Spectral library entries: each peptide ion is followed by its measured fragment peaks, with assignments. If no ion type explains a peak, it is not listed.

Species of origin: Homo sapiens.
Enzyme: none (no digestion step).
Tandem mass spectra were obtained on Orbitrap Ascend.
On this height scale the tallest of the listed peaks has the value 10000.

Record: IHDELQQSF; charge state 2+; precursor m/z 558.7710
Masse 120.0807 Int. 4357 "imm(F)" | Masse 166.0864 Int. 4874 "y1" | Masse 198.0870 Int. 780 "internal QS-H2O" | Masse 216.0983 Int. 600 "internal QS" | Masse 223.1557 Int. 457 "a2" | Masse 235.1076 Int. 610 "y2-H2O" |
Masse 251.1502 Int. 2646 "b2" | Masse 253.0937 Int. 865 "internal HD" | Masse 253.1183 Int. 5361 "y2" | Masse 363.1671 Int. 1302 "y3-H2O" | Masse 366.1763 Int. 1185 "b3" | Masse 368.6849 Int. 1651 "b6++" |
Masse 381.1748 Int. 749 "y3" | Masse 467.2255 Int. 1475 "b8-H2O++" | Masse 477.2077 Int. 604 "b4-H2O" | Masse 495.2200 Int. 4447 "b4" | Masse 580.3094 Int. 1029 "a5" | Masse 608.3041 Int. 8341 "b5" |
Masse 736.3616 Int. 10000 "b6" | Masse 864.4185 Int. 7692 "b7" | Masse 933.4449 Int. 1075 "b8-H2O" | Masse 934.4323 Int. 1293 "b8-NH3" | Masse 951.4545 Int. 4703 "b8"
Match probability: 0.99